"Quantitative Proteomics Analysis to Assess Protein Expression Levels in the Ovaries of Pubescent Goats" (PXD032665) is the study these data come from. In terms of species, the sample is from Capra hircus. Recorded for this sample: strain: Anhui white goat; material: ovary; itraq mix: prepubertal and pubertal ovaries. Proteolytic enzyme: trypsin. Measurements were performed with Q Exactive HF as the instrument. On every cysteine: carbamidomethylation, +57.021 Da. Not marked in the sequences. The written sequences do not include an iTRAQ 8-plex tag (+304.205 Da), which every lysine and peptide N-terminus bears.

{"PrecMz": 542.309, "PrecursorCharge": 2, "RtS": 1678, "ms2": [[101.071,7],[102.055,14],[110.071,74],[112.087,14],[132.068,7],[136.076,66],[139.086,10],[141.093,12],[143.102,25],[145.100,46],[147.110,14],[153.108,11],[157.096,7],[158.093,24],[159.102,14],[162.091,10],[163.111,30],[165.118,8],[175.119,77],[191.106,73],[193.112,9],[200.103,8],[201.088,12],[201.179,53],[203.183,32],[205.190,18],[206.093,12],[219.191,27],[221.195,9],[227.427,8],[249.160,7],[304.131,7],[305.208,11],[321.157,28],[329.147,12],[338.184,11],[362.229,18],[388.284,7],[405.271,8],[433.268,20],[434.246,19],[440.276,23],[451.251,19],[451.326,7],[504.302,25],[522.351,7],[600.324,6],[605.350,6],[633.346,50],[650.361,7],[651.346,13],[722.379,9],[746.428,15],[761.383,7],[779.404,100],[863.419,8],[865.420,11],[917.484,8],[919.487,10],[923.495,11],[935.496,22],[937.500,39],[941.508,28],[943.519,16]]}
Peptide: GAAELYR
Reliability: 98%
Modifications: only the fixed ones | Molecular formula: C41[13C]7H78N13[15N]O14 | Theoretical neutral mass: 1082.6027 Da | Share of listed intensity explained: 32% | Bonds covered: 6 of 6 | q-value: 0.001 | Taxon: Capra hircus | Precursor neutral mass: 1082.603 Da | Order taken from the database: none
Matched peaks: 102.055 [imm. E] | 112.087 [imm. R-NH3] | 136.076 [imm. Y] | 158.093 [y1-NH3] | 175.119 [y1] | 305.208 [tag ion] | 321.157 [y2-NH3] | 338.184 [y2] | 362.229 [b1] | 405.271 [a2] | 433.268 [b2] | 434.246 [y3-NH3] | 504.302 [b3] | 605.350 [a4] | 633.346 [b4] | 651.346 [y5] | 722.379 [y6] | 746.428 [b5]